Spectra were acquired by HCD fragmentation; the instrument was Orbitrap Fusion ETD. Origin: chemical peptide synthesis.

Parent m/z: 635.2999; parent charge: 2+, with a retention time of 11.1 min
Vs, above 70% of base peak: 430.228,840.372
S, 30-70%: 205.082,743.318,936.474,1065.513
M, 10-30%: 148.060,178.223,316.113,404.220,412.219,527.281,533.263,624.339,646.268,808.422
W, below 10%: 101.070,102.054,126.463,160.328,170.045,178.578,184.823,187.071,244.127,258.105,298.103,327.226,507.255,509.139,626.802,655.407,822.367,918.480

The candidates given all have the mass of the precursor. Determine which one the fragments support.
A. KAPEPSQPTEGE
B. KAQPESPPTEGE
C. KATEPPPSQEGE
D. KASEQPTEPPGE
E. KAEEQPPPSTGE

Choice C, KATEPPPSQEGE.

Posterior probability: 99%
Matched peaks:
* 148.060 = y1
* 205.082 = y2
* 646.268 = y6
* 743.318 = y7
* 840.372 = y8
* 430.228 = b4
* 527.281 = b5
* 624.339 = b6
* 808.422 = b8
* 936.474 = b9
* 1065.513 = b10
* 533.263 = b10^2
* 187.071 = y2-18
* 316.113 = y3-18
* 822.367 = y8-18
* 412.219 = b4-18
* 258.105 = internal QE
* 507.255 = internal PPPSQ
* 101.070 = imm Q
* 102.054 = imm E